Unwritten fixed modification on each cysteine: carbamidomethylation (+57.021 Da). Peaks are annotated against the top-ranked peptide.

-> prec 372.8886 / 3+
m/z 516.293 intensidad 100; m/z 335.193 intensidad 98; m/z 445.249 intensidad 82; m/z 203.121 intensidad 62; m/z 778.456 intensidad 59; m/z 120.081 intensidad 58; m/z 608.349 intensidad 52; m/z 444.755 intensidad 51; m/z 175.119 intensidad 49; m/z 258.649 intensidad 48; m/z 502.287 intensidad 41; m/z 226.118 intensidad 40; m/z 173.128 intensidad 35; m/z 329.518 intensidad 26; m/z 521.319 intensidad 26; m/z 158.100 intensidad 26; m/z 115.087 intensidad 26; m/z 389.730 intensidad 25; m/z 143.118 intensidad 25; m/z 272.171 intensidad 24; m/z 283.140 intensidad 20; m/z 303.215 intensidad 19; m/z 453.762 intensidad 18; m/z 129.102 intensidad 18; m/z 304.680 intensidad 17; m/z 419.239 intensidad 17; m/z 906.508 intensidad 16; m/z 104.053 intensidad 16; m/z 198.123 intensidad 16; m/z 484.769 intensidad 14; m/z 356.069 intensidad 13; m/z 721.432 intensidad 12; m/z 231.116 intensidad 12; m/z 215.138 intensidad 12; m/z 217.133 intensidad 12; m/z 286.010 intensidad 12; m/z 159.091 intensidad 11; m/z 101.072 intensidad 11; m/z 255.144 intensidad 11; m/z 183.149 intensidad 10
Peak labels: 101.072 imm Q | 120.081 imm F | 175.119 y1 | 183.149 a2 | 198.123 int PQ-CO | 226.118 int PQ | 283.140 int PQG | 303.215 y2 | 304.680 y5 2+ | 335.193 y9 3+ | 389.730 y7 2+ | 444.755 y8-H2O 2+ | 445.249 y8-NH3 2+ | 453.762 y8 2+ | 502.287 y9 2+ | 521.319 y4 | 608.349 y5 | 721.432 y6 | 778.456 y7 | 906.508 y8
Proposed peptide: LPQGLSFAKR (prob. 99%)
Mods: none
Calculated mass: 1115.6451 Da
Precursor mass error: -1.0 ppm
Cleavages seen: 8 of 9

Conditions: Organism: Homo sapiens. The sample: material: ejaculated spermatozoa. Peptides were produced with trypsin as the protease. Fragmentation method: HCD.